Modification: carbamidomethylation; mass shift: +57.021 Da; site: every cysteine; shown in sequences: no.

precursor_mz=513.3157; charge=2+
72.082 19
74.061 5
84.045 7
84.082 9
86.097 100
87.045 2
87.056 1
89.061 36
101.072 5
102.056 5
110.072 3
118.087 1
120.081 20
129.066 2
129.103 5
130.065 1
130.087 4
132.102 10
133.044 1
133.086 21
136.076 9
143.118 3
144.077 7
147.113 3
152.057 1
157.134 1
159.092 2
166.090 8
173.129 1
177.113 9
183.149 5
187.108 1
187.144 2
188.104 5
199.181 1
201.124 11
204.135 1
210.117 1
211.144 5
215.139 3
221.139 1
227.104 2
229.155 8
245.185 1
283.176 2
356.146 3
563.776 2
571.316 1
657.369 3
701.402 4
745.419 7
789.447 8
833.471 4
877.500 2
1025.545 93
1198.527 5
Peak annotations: 74.061 = immonium T, 84.045 = immonium Q-NH3, 86.097 = immonium L/I, 101.072 = immonium Q, 132.102 = y1, 187.144 = a2, 215.139 = b2, 245.185 = y2, 571.316 = b5, 877.500 = b8-NH3
Peptide matches:
  LTDQLPLII (0.35)
Precursor neutral mass: 1024.617 Da

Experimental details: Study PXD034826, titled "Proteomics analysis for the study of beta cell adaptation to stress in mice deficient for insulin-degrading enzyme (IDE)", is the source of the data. The sample was obtained from Mus musculus. The sample: strain: NOD; material: pancreatic islets. Protease: trypsin. The spectra were recorded on timsTOF. Fragment peaks have been charge-reduced to 1+ wherever their charge could be determined.